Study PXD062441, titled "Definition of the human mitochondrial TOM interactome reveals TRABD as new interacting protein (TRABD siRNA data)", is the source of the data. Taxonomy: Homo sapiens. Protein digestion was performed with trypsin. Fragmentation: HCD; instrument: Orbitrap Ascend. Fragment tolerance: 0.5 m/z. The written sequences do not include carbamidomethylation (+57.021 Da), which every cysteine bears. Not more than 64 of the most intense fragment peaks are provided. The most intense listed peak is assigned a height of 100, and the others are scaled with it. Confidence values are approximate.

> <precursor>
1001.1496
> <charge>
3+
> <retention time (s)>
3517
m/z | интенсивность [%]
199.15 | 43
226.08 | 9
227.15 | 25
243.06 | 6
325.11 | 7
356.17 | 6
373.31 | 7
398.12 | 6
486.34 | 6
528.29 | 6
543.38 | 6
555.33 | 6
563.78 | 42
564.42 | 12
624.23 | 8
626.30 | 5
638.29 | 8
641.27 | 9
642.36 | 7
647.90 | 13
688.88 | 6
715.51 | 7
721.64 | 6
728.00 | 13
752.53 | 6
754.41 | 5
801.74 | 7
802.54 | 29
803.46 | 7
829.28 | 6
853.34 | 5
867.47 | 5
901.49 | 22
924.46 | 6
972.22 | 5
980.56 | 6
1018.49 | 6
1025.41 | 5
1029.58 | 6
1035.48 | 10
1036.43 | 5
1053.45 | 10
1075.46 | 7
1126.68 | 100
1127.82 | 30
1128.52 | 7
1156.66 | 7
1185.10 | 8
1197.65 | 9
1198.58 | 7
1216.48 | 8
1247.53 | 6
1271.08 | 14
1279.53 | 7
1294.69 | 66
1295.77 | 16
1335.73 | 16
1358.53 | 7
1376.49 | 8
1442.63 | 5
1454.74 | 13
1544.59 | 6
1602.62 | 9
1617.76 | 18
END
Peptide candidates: no peptide assigned